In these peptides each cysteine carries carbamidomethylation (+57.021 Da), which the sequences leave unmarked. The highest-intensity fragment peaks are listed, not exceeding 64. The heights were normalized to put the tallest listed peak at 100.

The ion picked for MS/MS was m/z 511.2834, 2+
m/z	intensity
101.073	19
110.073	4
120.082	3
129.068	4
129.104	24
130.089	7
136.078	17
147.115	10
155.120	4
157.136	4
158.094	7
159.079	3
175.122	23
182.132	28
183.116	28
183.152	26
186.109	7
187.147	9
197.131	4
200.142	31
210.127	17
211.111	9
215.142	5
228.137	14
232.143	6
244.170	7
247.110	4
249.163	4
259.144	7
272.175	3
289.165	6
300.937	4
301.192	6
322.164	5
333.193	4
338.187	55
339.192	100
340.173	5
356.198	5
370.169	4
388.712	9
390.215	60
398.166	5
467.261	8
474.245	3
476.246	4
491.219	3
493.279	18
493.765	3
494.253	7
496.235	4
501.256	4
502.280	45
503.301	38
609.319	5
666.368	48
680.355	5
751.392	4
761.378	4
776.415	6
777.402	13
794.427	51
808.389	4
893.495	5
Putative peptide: AGGAYIVGTGR, probability 80%; AGGAYVIGTGR, probability 15%
Observed mass: 1020.552 Da
Peak labels under the best match: 101.073 [a2]; 129.068 [b2]; 136.078 [immonium Y]; 158.094 [a3]; 175.122 [y1]; 232.143 [y2]; 333.193 [y3]; 390.215 [y4]; 502.280 [parent-H2O^2]; 893.495 [y9]
Probably co-isolated: GTNAALM[Oxidation]MAK, 2+, precursor 512.26. Ions: 147.115 [y1]; 159.079 [b2]; 496.235 [y4]; 609.319 [y5]; 680.355 [y6]; 751.392 [y7]

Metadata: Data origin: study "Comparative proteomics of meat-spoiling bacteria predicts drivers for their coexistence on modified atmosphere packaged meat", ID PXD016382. Enzymatic digestion was performed using trypsin. MS2 spectra: HCD, acquired on Q Exactive HF-X.